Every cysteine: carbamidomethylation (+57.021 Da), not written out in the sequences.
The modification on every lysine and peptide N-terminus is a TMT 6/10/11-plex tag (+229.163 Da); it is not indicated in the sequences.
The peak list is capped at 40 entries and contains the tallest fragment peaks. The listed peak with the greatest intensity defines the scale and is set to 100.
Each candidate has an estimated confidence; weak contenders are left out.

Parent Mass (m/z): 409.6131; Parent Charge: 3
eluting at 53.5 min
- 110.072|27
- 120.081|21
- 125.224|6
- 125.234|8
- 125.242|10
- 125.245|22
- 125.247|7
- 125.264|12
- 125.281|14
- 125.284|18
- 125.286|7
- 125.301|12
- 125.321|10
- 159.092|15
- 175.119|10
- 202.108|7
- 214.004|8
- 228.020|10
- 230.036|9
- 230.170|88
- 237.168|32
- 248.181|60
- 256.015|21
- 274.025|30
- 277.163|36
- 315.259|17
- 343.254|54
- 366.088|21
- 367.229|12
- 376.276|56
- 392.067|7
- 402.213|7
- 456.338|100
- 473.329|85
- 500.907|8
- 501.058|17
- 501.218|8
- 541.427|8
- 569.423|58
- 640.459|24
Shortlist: {"ILIANPK": "very high, 98%"}
Modifications: only the fixed ones
Chemical formula: C52[13C]8H105N11[15N]2O13
Theoretical neutral mass: 1225.8164 Da
Precursor error: +0.9 ppm
Intensity explained: 53%
Bond coverage: 6 of 6
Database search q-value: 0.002
From protein: N-acetyltaurine hydrolase (pter, A0A8C5C8Q1)
Residues whose order the peaks leave open: none
Matched peaks: 230.170 = cleaved tag, 237.168 = y2++, 315.259 = a1, 343.254 = b1, 376.276 = y1, 456.338 = b2, 473.329 = y2, 541.427 = a3, 569.423 = b3, 640.459 = b4

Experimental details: The sample comes from Gadus morhua. Experimental condition: material: liver. Protein digestion was performed with trypsin. The peptide ions were fragmented by HCD; the mass spectrometer was Q Exactive.